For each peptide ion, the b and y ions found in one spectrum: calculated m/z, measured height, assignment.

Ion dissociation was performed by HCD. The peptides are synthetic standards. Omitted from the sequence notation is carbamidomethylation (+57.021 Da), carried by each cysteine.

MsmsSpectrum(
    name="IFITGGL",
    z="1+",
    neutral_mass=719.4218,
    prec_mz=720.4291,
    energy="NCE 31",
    ions={132.102: (6, "y1"), 189.123: (19, "y2"), 246.145: (13, "y3"), 261.160: (100, "b2"), 347.193: (31, "y4"), 374.244: (14, "b3"), 460.277: (13, "y5"), 475.292: (13, "b4"), 589.334: (6, "b6"), 607.345: (3, "y6")}
)

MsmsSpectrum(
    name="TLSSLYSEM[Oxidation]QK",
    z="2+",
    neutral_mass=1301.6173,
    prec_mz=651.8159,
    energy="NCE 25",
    ions={147.113: (4, "y1"), 215.139: (56, "b2"), 275.171: (2, "y2"), 302.171: (13, "b3"), 389.203: (5, "b4"), 401.176: (1, "y6²⁺"), 422.207: (6, "y3"), 457.718: (4, "y7²⁺"), 502.287: (6, "b5"), 544.750: (8, "y9²⁺"), 551.249: (8, "y4"), 601.292: (2, "y10²⁺"), 638.281: (40, "y5"), 665.350: (3, "b6"), 801.345: (71, "y6"), 914.429: (17, "y7"), 1001.461: (25, "y8"), 1088.493: (100, "y9")}
)

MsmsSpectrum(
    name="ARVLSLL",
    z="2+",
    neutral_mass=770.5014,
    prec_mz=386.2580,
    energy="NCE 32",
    ions={132.102: (71, "y1"), 228.146: (9, "b2"), 245.186: (8, "y2"), 264.169: (4, "b5²⁺"), 327.214: (6, "b3"), 440.298: (16, "b4"), 527.330: (100, "b5"), 640.414: (46, "b6")}
)

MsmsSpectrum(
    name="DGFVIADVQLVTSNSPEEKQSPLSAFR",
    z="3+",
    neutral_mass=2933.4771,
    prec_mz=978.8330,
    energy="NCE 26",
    ions={175.119: (10, "y1"), 320.124: (100, "b3"), 419.193: (57, "b4"), 532.277: (18, "b5"), 603.314: (8, "b6"), 690.393: (10, "y6"), 694.862: (12, "y12²⁺"), 718.341: (4, "b7"), 738.378: (6, "y13²⁺"), 777.425: (10, "y7"), 795.400: (6, "y14²⁺"), 817.409: (8, "b8"), 838.916: (8, "y15²⁺"), 889.439: (25, "y16²⁺"), 905.484: (8, "y8"), 938.974: (20, "y17²⁺"), 945.468: (2, "b9"), 995.516: (12, "y18²⁺"), 1033.579: (4, "y9"), 1058.552: (4, "b10"), 1059.545: (24, "y19²⁺"), 1109.079: (8, "y20²⁺"), 1162.621: (4, "y10"), 1166.593: (20, "y21²⁺"), 1202.111: (55, "y22²⁺"), 1258.668: (39, "b12"), 1308.187: (12, "y24²⁺"), 1388.717: (8, "y12"), 1475.749: (4, "y13"), 1589.792: (4, "y14")}
)

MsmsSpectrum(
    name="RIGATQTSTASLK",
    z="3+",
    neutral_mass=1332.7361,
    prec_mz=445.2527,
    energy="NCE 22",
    ions={147.113: (10, "y1"), 250.153: (8, "b5²⁺"), 260.160: (1, "y5²⁺"), 260.197: (5, "y2"), 270.192: (4, "b2"), 303.676: (5, "y6²⁺"), 314.182: (8, "b6²⁺"), 327.214: (6, "b3"), 347.229: (6, "y3"), 354.200: (10, "y7²⁺"), 364.706: (18, "b7²⁺"), 398.251: (55, "b4"), 418.266: (14, "y4"), 499.299: (47, "b5"), 504.272: (1, "y10²⁺"), 519.314: (38, "y5"), 537.781: (3, "b11²⁺"), 589.325: (1, "y12²⁺"), 606.346: (77, "y6"), 627.357: (45, "b6"), 707.393: (100, "y7"), 728.405: (6, "b7"), 835.452: (5, "y8")}
)

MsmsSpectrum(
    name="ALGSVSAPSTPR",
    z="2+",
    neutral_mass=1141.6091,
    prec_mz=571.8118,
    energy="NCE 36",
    ions={175.119: (3, "y1"), 185.128: (31, "b2"), 242.150: (10, "b3"), 272.172: (9, "y2"), 329.182: (8, "b4"), 373.219: (2, "y3"), 460.251: (3, "y4"), 557.304: (65, "y5"), 628.341: (25, "y6"), 715.373: (100, "y7"), 814.442: (26, "y8"), 901.474: (12, "y9"), 958.495: (66, "y10")}
)

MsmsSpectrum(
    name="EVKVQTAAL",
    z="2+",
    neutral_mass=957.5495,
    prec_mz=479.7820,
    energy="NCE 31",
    ions={132.102: (100, "y1"), 203.139: (71, "y2"), 229.118: (7, "b2"), 343.198: (10, "b6²⁺"), 584.340: (8, "b5"), 685.388: (12, "b6"), 730.446: (11, "y7"), 756.425: (18, "b7"), 827.462: (10, "b8")}
)

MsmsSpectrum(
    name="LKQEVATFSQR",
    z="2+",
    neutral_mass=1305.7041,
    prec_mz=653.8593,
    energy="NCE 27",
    ions={175.119: (6, "y1"), 242.186: (58, "b2"), 370.245: (30, "b3"), 390.210: (12, "y3"), 499.287: (12, "b4"), 533.270: (12, "y9²⁺"), 537.278: (15, "y4"), 597.317: (61, "y10²⁺"), 598.356: (18, "b5"), 638.326: (39, "y5"), 669.393: (9, "b6"), 709.363: (79, "y6"), 770.441: (3, "b7"), 808.431: (42, "y7"), 937.474: (52, "y8"), 1065.532: (100, "y9")}
)

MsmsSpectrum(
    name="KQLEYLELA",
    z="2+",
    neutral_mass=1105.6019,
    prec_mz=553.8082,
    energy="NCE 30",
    ions={203.139: (61, "y2"), 257.161: (2, "b2"), 331.679: (1, "b5²⁺"), 332.182: (3, "y3"), 370.245: (6, "b3"), 388.221: (5, "b6²⁺"), 452.742: (7, "b7²⁺"), 499.287: (10, "b4"), 509.284: (1, "b8²⁺"), 662.351: (29, "b5"), 775.435: (31, "b6"), 904.477: (100, "b7"), 1017.562: (5, "b8")}
)

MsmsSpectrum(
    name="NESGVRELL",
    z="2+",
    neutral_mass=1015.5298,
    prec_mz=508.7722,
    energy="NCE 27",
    ions={132.102: (10, "y1"), 244.093: (37, "b2"), 245.186: (2, "y2"), 331.125: (5, "b3"), 386.683: (4, "b7²⁺"), 443.225: (1, "b8²⁺"), 530.330: (10, "y4"), 629.398: (5, "y5"), 643.316: (2, "b6"), 686.420: (31, "y6"), 772.358: (8, "b7"), 773.452: (100, "y7"), 885.442: (6, "b8"), 902.494: (4, "y8")}
)

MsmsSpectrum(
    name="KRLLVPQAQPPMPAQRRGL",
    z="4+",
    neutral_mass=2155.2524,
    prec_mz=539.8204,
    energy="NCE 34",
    ions={132.102: (6, "y1"), 305.724: (3, "b5²⁺"), 354.250: (6, "b6²⁺"), 374.878: (9, "y10³⁺"), 399.241: (2, "y7²⁺"), 418.279: (10, "b7²⁺"), 453.798: (9, "b8²⁺"), 464.761: (1, "y8²⁺"), 511.371: (5, "b4"), 513.287: (21, "y9²⁺"), 516.281: (7, "y14³⁺"), 517.827: (5, "b9²⁺"), 561.814: (100, "y10²⁺"), 610.440: (23, "b5"), 625.843: (10, "y11²⁺"), 661.362: (26, "y12²⁺"), 725.391: (5, "y13²⁺"), 773.917: (7, "y14²⁺"), 835.551: (2, "b7"), 906.588: (3, "b8"), 1034.647: (1, "b9")}
)

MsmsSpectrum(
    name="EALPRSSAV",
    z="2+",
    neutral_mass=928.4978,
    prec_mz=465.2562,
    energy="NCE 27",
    ions={118.086: (20, "y1"), 189.123: (6, "y2"), 201.087: (25, "b2"), 308.674: (15, "y6²⁺"), 314.171: (3, "b3"), 365.216: (4, "y7²⁺"), 519.289: (5, "y5"), 616.341: (100, "y6"), 729.425: (16, "y7"), 741.389: (2, "b7"), 800.462: (3, "y8"), 812.426: (8, "b8")}
)